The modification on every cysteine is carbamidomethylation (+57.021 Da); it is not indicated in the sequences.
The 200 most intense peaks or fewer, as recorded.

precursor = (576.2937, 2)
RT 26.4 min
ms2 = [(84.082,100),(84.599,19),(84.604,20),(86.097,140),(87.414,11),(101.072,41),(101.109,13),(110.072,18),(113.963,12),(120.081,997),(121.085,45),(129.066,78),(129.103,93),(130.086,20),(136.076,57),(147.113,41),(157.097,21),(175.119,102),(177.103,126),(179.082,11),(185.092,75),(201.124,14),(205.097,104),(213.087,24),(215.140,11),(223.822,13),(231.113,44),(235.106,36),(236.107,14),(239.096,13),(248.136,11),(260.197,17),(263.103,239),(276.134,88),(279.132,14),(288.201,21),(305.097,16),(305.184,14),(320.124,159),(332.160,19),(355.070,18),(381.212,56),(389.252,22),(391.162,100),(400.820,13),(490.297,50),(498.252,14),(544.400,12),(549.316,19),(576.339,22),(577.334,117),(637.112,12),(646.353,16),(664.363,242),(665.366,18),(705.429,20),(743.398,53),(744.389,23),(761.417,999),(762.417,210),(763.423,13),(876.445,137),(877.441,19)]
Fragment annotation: 175.119 = y1+, 288.201 = y2+, 389.252 = y3+, 490.297 = y4+, 664.363 = y6+, 761.417 = y7+, 381.212 = y7++, 876.445 = y8+, 129.066 = b2+, 276.134 = b3+, 391.162 = b4+, 646.353 = y6-H2O+, 744.389 = y7-NH3+, 101.072 = a2+, 157.097 = PS-CO internal, 177.103 = GF-CO internal, 185.092 = PS internal, 205.097 = GF internal, 213.087 = DP internal, 215.140 = TL internal, 235.106 = FD-CO internal, 263.103 = FD internal, 320.124 = GFD internal, 86.097 = imm. L/I, 120.081 = imm. F, 121.085 = imm. F isotope, 236.107 = FD-CO internal isotope, 665.366 = y6+ isotope, 762.417 = y7+ isotope, 763.423 = y7+ 2nd isotope
Rank 1: AGFDPSSTTLR - high
Modifications: none
Chemical formula: C49H78N14O18
Precursor error: +9.5 ppm
Cleavages seen: 8 of 10
Protein's organism: Sordaria macrospora
Order taken from the database: A1-G2

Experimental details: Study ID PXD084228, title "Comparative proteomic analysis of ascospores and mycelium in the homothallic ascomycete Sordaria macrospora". The sample material stems from Sordaria macrospora. Conditions of this sample: genotype: wild type; medium: SWG medium. Enzyme used for proteolysis: trypsin. Which instrument and fragmentation? Q Exactive HF and HCD.